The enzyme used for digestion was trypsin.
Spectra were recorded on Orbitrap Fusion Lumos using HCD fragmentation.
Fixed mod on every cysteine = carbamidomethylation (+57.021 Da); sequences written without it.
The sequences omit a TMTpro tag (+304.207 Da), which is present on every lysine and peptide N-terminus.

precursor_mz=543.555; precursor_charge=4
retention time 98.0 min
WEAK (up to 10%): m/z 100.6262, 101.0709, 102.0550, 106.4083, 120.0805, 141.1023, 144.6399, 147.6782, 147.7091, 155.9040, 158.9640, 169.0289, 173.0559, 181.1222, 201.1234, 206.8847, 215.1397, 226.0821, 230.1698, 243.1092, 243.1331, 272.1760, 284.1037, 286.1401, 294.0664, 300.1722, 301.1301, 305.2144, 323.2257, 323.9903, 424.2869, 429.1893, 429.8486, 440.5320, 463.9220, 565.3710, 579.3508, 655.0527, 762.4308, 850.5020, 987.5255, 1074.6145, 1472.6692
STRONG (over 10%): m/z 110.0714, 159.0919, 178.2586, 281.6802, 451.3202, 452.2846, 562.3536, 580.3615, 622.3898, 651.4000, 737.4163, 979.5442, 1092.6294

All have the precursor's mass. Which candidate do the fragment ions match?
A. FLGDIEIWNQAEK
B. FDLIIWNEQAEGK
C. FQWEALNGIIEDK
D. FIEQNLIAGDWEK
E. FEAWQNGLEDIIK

The answer is A. Totals of matched b and y ions: 10 for A, 3 for B, 3 for C, 4 for D and 2 for E.

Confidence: 99%
Peak labels: 737.42 b4; 451.32 y1; 452.28 b1; 580.36 y2; 651.40 y3; 159.09 immonium W; 979.54 b6; 1092.63 b7; 622.39 b3; 281.68 y2-H2O 2+; 562.35 y2-H2O; 305.21 whole tag; 850.50 b5; 565.37 b2; 762.43 y4-NH3; 301.13 int WN; 243.13 int IE; 215.14 int IE-CO; 102.06 immonium E; 300.17 int IW; 424.29 a1; 173.06 int GD; 429.19 int WNQ; 272.18 int IW-CO; 243.11 int NQ; 101.07 immonium Q; 1074.61 b7-H2O; 286.14 int LGD; 120.08 immonium F